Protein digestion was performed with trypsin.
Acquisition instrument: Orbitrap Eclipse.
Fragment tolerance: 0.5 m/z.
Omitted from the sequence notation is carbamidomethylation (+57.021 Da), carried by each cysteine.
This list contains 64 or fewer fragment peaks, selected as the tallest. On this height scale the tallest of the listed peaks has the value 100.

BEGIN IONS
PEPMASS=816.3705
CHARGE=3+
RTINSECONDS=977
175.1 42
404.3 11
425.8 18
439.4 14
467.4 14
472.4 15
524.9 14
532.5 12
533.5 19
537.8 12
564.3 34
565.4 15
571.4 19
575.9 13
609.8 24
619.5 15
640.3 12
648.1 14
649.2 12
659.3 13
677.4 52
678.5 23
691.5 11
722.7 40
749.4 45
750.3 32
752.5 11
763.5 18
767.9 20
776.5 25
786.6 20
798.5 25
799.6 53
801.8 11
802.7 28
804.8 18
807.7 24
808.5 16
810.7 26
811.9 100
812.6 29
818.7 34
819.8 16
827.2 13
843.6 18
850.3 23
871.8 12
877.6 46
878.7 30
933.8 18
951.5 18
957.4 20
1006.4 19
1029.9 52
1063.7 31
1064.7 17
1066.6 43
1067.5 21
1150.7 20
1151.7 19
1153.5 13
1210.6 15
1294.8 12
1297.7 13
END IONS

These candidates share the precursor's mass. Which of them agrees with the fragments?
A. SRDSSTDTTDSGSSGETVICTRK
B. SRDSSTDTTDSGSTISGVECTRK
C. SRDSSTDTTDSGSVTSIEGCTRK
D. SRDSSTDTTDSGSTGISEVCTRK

Option: A; peptide: SRDSSTDTTDSGSSGETVICTRK. Ion matches (b and y): 26 for A, 21 for B, 20 for C and 20 for D.

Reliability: 0.99
Explained peaks:
404.3  y3
564.3  y4
677.4  y5
776.5  y6
877.6  y7
439.4  y7^2+
1063.7  y9
532.5  y9^2+
1150.7  y10
575.9  y10^2+
619.5  y11^2+
1294.8  y12
648.1  y12^2+
691.5  y13^2+
799.6  y15^2+
749.4  b7
425.8  b8^2+
951.5  b9
1066.6  b10
1153.5  b11
1210.6  b12
1297.7  b13
640.3  b13-H2O^2+
850.3  y16^2+ or b8
810.7  parent-H2O^3+
565.4  y4 isotope
678.5  y5 isotope
878.7  y7 isotope
1064.7  y9 isotope
1067.5  b10 isotope